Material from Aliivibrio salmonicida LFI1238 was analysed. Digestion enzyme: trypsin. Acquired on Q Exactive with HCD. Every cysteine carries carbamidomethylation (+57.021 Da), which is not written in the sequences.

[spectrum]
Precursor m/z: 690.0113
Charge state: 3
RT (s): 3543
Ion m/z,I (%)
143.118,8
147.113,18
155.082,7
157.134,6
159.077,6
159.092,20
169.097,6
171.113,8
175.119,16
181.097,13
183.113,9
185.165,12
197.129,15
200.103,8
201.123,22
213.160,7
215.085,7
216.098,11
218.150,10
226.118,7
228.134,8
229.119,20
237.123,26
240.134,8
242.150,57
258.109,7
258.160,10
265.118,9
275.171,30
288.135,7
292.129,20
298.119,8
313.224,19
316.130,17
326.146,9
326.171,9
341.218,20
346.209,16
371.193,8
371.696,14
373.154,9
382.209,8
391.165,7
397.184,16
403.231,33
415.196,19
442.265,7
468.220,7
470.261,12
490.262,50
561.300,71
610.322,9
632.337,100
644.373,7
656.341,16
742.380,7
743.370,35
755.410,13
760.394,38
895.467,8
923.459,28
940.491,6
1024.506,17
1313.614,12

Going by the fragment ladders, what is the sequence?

The uncharged mass of the precursor at m/z 690.0113 (3+) is 2067.012 Da.

With water plus a proton (19.018) as the starting point, the y ladder from the C-terminus reads:
y1 147.113: +128.095 = K
y2 218.150: +71.037 = A
y3 275.171: +57.021 = G
y4 346.209: +71.038 = A
y5 403.231: +57.022 = G
y6 490.262: +87.031 = S
y7 561.300: +71.038 = A
y8 632.337: +71.037 = A
y9 760.394: +128.057 = Q
y10 923.459: +163.065 = Y
y11 1024.506: +101.047 = T
y 1313.614: +289.108 = a stretch that the mass alone does not identify
From the final y ion to the whole peptide (MH+): 754.41 = a stretch that the mass alone does not identify

b ladder, read from the N-terminal end, beginning with a proton (1.007):
b 242.150: +241.143 = a gap that may be L/I + Q (this step gives no order)
b 341.218: +99.068 = V
b 470.261: +129.043 = E
b 656.341: +186.080 = W
b 755.410: +99.069 = V

That gives [241.143]VEWV[289.108]TYQAASGAGAK; these steps do not settle the rest.

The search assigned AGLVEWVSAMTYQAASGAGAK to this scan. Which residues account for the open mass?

Gap 241.143 -> AGL (241.143)
Gap 289.108 -> SAM (289.110)
Its calculated mass is 2067.010 Da, and the precursor gives 2067.012.

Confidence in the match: very strong
What each peak is: 143.118 is internal GL-CO, 147.113 is y1, 159.077 is internal SA, 159.092 is immonium W, 171.113 is internal GL, 185.165 is internal LV-CO, 200.103 is internal QA, 201.123 is y2-NH3, 213.160 is internal LV, 216.098 is internal ASG, 218.150 is y2, 229.119 is internal VE, 237.123 is y6-NH3++, 242.150 is b3, 265.118 is internal TY, 275.171 is y3, 288.135 is internal EW-CO, 292.129 is internal YQ, 298.119 is internal EW-H2O, 313.224 is a4, 316.130 is internal EW, 341.218 is b4, 346.209 is y4, 371.696 is y9-H2O++, 391.165 is internal SAMT, 397.184 is internal VEW-H2O, 403.231 is y5, 415.196 is internal VEW, 442.265 is a5, 470.261 is b5, 490.262 is y6, 561.300 is y7, 632.337 is y8, 656.341 is b6, 742.380 is y9-H2O, 743.370 is y9-NH3, 755.410 is b7, 760.394 is y9, 895.467 is b9-H2O, 923.459 is y10, 1024.506 is y11, 1313.614 is y14